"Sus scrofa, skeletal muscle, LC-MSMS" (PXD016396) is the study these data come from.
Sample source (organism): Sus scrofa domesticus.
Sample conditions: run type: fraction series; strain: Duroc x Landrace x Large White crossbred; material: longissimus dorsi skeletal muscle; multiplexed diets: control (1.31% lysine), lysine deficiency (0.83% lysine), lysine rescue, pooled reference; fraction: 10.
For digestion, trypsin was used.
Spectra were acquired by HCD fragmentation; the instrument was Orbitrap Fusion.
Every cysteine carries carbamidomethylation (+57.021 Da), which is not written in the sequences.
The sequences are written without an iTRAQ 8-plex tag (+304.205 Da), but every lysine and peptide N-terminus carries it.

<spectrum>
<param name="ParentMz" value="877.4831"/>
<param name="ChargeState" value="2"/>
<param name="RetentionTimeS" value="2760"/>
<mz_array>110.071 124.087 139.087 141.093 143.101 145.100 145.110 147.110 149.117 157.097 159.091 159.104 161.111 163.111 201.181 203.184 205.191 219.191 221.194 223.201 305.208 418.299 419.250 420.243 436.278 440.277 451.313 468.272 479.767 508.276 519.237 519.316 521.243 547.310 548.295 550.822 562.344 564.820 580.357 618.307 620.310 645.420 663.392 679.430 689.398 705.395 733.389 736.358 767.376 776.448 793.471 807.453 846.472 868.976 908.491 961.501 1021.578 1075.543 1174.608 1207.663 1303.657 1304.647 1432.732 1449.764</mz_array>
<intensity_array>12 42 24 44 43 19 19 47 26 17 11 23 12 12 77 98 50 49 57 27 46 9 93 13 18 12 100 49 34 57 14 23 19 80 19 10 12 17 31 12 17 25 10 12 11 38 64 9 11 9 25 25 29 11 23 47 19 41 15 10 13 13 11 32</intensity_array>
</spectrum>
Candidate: NQWIDNVEK - 0.99
Bond coverage: 8 of 8
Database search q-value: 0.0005
Peak identities: 451.313 y(1) | 580.357 y(2) | 679.430 y(3) | 793.471 y(4) | 908.491 y(5) | 1021.578 y(6) | 1207.663 y(7) | 419.250 b(1) | 547.310 b(2) | 733.389 b(3) | 846.472 b(4) | 961.501 b(5) | 1075.543 b(6) | 1174.608 b(7) | 1303.657 b(8) | 562.344 y(2)-H2O | 776.448 y(4)-NH3 | 519.316 a(2) | 705.395 a(3) | 868.976 p-NH3 2+ | 159.091 W immonium